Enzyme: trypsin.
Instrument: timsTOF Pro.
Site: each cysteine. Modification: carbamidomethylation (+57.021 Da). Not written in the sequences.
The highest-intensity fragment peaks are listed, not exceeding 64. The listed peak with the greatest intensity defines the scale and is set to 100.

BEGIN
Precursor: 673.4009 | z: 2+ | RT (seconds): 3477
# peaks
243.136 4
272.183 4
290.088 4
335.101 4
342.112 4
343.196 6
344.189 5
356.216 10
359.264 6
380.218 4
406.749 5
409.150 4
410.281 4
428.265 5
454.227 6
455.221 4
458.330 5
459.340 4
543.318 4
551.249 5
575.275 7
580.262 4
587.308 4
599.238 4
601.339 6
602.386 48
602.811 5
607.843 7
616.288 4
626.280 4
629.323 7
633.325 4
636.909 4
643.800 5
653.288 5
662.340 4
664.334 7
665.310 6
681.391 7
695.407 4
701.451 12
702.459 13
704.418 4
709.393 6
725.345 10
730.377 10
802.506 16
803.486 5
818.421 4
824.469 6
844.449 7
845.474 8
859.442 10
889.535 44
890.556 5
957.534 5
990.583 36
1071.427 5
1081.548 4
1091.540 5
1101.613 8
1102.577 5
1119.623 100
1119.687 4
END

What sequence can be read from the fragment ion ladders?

The precursor m/z of 673.4009 at charge 2+ translates to a neutral mass of 1344.787 Da.

Start at 19.018 (water plus a proton) and follow the y series from the C-terminus:
y ion 359.264: +340.246 = a gap, left open
y ion 458.330: +99.066 = V
y ion 602.386: +144.056 = tentatively G + S, order unknown
y ion 701.451: +99.065 = V
y ion 802.506: +101.055 = T
y ion 889.535: +87.029 = S
y ion 990.583: +101.048 = T
y ion 1119.623: +129.040 = E
Between the last y ion and the whole peptide (MH+): 226.17 = a mass that would fit L/I + L/I

These singly charged ions give only part of the sequence: (226.17 Da)ETSTV(144.056 Da)V(340.246 Da).

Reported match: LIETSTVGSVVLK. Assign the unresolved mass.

LI weighs 226.168, for the gap of 226.17.
GS weighs 144.053, for the gap of 144.056.
VLK weighs 340.247, for the gap of 340.246.
Whole peptide: calculated 1344.786 Da, measured 1344.787.

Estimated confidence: 99%
Annotation: 1119.623 [y11], 602.386 [y6], 889.535 [y9], 990.583 [y10], 802.506 [y8], 701.451 [y7], 356.216 [b3], 1101.613 [y11-H2O], 343.196 [int. VGSV], 359.264 [y3], 458.330 [y4], 243.136 [int. IE]